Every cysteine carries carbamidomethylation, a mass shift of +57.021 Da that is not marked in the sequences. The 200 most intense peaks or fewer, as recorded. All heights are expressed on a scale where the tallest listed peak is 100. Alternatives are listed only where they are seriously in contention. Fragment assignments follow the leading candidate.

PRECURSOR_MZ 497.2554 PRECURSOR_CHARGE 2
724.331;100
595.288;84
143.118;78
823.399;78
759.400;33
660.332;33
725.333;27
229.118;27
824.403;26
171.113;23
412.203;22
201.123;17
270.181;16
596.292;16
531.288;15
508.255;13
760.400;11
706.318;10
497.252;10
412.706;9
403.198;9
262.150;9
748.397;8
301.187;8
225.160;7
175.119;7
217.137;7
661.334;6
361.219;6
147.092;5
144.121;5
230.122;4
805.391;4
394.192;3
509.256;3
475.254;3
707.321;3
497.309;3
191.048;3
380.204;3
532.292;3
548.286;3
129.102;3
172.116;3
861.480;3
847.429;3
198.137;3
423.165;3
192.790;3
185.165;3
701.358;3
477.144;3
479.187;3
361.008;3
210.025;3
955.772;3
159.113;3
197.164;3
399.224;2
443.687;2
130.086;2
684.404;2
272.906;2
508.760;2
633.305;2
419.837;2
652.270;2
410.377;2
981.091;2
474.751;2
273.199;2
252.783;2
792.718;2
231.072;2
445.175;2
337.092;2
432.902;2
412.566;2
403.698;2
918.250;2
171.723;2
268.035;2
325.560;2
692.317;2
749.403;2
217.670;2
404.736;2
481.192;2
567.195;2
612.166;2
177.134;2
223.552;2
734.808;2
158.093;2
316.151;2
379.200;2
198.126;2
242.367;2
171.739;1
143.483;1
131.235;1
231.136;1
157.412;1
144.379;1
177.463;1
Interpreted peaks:
143.118  a2
144.121  a2 isotope
158.093  y1-NH3
171.113  b2
172.116  b2 isotope
175.119  y1
201.123  internal-VE-CO
229.118  internal-VE
230.122  internal-VE isotope
262.150  y2
270.181  b3
316.151  internal-VES
361.219  y3
380.204  y7-CH4SO²⁺
399.224  b4
403.198  y7-H2O²⁺
403.698  y7-H2O²⁺ isotope
412.203  y7²⁺
412.706  y7²⁺ isotope
497.252  prec²⁺
508.255  y4
509.256  y4 isotope
531.288  y5-CH4SO
532.292  y5-CH4SO isotope
595.288  y5
596.292  y5 isotope
660.332  y6-CH4SO
661.334  y6-CH4SO isotope
706.318  y6-H2O
707.321  y6-H2O isotope
724.331  y6
725.333  y6 isotope
759.400  y7-CH4SO
760.400  y7-CH4SO isotope
805.391  y7-H2O
823.399  y7
824.403  y7 isotope
Suggested sequence: GIVESM(ox)VSR (0.99)
Mods: oxidation on M6
Chemical formula: C40H72N12O15S
Calculated monoisotopic mass: 992.4961 Da
Precursor error: +0.2 ppm
Explained intensity: 80%
Bond coverage: 7 of 8
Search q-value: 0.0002
Protein: Phenylalanine--tRNA ligase beta subunit (pheT, Q3ZZD2)
Protein positions: 635-643
Observed mass: 992.496 Da
Order not fixed by the main ion series: G1-I2

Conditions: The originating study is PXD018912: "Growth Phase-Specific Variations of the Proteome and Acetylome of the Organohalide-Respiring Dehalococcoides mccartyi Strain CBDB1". Species sampled: Dehalococcoides mccartyi CBDB1. Recorded for this sample: strain: CBDB1; material: cells; medium: carbonate-buffered synthetic medium with acetate, hydrogen and 1,2,3-trichlorobenzene. Proteins were subjected to digestion with trypsin.